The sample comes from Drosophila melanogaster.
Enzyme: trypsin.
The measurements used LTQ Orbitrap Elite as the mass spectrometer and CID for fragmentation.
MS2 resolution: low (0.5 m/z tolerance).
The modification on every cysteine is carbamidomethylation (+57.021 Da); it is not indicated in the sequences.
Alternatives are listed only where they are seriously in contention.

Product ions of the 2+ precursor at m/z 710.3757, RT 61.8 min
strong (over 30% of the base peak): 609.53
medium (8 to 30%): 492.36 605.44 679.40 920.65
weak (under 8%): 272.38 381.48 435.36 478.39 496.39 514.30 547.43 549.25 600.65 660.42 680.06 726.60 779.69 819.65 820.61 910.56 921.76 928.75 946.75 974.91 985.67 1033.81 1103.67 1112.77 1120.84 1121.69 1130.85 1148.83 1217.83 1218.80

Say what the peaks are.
[(435.36, "y3"), (492.36, "y4"), (600.65, "y11-H2O^2+"), (605.44, "y5"), (609.53, "y11^2+"), (819.65, "y7"), (820.61, "y7 isotope"), (920.65, "y8"), (921.76, "y8 isotope"), (928.75, "b9"), (985.67, "b10"), (1033.81, "y9"), (1148.83, "b11")]

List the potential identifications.
TTPSITDVLGYPR
Confidence: high
Alternatives: n/a

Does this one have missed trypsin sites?
Zero.

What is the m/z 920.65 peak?
What appears at m/z 920.65 is y8, namely the last 8 residues (TDVLGYPR), charge 1+.